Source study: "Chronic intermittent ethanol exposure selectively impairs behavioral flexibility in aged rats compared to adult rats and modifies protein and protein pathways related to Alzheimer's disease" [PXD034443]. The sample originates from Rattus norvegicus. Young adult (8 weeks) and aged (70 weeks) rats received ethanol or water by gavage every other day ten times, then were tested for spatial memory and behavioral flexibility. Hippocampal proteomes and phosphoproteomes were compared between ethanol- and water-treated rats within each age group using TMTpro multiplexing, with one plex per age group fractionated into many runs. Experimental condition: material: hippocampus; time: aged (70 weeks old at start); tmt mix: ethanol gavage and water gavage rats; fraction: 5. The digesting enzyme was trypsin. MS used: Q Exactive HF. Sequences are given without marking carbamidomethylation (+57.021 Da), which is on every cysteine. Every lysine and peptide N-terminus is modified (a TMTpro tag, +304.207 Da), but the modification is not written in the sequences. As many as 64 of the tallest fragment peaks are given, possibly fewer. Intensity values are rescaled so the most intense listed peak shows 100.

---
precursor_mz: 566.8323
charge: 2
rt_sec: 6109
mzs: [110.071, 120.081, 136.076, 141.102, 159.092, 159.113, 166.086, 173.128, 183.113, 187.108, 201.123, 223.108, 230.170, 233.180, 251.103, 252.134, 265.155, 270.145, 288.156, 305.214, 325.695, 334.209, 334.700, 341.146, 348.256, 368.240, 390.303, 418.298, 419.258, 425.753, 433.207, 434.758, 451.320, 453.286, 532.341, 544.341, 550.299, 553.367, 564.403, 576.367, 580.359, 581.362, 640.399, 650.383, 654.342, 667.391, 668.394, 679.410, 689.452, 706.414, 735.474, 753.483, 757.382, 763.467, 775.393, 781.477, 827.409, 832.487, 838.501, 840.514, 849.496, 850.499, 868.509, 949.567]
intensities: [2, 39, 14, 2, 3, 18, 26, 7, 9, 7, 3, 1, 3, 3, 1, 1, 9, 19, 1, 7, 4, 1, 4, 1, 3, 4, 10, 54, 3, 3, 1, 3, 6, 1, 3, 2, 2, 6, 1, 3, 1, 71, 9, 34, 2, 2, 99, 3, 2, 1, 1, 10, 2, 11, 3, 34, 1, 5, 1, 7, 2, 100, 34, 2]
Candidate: LYSLSVF
Confidence: 45%
Lower-ranked matches: IYSISVF (prob. 45%); IYSLSVF (prob. 5%)
The sequence fits with Ile and with Leu.
Assignments (first sequence): 166.086 -> y1+, 265.155 -> y2+, 418.298 -> b1+, 581.362 -> b2+, 668.394 -> b3+, 781.477 -> b4+, 868.509 -> b5+, 650.383 -> b3-H2O+, 763.467 -> b4-H2O+, 850.499 -> b5-H2O+, 949.567 -> b6-H2O+, 390.303 -> a1+, 553.367 -> a2+, 640.399 -> a3+, 753.483 -> a4+, 840.514 -> a5+, 159.113 -> int SV-CO, 173.128 -> int SL-CO, 183.113 -> int SL-H2O, 187.108 -> int SV, 201.123 -> int SL, 223.108 -> int YS-CO, 251.103 -> int YS, 270.145 -> int SLS-H2O, 288.156 -> int SLS, 120.081 -> F immonium, 136.076 -> Y immonium, 305.214 -> whole tag